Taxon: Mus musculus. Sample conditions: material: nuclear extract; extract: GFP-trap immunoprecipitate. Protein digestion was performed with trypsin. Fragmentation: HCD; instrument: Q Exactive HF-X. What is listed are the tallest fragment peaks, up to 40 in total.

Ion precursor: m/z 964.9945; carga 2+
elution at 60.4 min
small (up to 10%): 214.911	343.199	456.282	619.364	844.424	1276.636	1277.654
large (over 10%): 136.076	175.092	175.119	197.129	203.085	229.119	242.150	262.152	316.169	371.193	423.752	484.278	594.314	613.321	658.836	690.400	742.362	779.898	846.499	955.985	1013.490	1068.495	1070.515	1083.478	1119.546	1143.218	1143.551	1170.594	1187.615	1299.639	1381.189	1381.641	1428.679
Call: AAVELEEPEDARIMLSR (prob. 0.99)
Molecular formula: C81H137N23O29S | Precursor mass error: +3.7 ppm | Explained intensity: 65% | Backbone bonds with an ion: 9 of 16 | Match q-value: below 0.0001 | Protein match: Pre-mRNA-processing factor 6 (Prpf6, Q91YR7) | Residues: 409-425 | Protein's organism: Mus musculus | Neutral mass: 1927.974 Da
Fragment ions: 175.12 = y1 | 262.15 = y2 | 619.36 = y5 | 846.50 = y7 | 1187.62 = y10 | 594.31 = y10 2+ | 658.84 = y11 2+ | 779.90 = y13 2+ | 844.42 = y14 2+ | 242.15 = b3 | 371.19 = b4 | 484.28 = b5 | 613.32 = b6 | 742.36 = b7 | 1083.48 = b10 | 1170.59 = y10-NH3 | 1299.64 = y11-NH3 | 1428.68 = y12-NH3 | 343.20 = a4 | 456.28 = a5 | 955.99 = prec-H2O 2+ | 229.12 = VE internal